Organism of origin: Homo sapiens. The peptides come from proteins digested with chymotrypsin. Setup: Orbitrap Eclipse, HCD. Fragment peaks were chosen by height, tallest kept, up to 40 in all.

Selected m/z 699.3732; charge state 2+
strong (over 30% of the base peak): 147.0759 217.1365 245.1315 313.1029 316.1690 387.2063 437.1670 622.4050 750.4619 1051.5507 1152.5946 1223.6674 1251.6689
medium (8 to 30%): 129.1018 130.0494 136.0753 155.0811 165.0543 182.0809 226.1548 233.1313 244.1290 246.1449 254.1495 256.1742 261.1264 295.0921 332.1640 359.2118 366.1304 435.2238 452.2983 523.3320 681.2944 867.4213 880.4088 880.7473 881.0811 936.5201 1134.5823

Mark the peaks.
147.0759: y1 +Q, 246.1449: y2 +V, 256.1742: b2 +RV, 452.2983: b4 +PV, 523.3320: b5 +A, 622.4050: b6 +V, 750.4619: b7 +Q, 936.5201: b9 +GE, 1051.5507: b10 +D, 1152.5946: b11 +T, 1251.6689: b12 +V, 130.0494: y1-NH3, 1134.5823: b11-H2O, 1223.6674: a12

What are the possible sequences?
RVPVAVQGEDTVQ
Assignment confidence: confident, 99%

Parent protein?
Complement C3 (C3, P01024), residues 386 to 398.

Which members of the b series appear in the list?
b2, b4, b5, b6, b7, b9, b10, b11 and b12.

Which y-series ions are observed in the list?
y1 and y2.

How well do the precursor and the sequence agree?
Theoretical m/z = 699.3728, thus error = +0.6 ppm.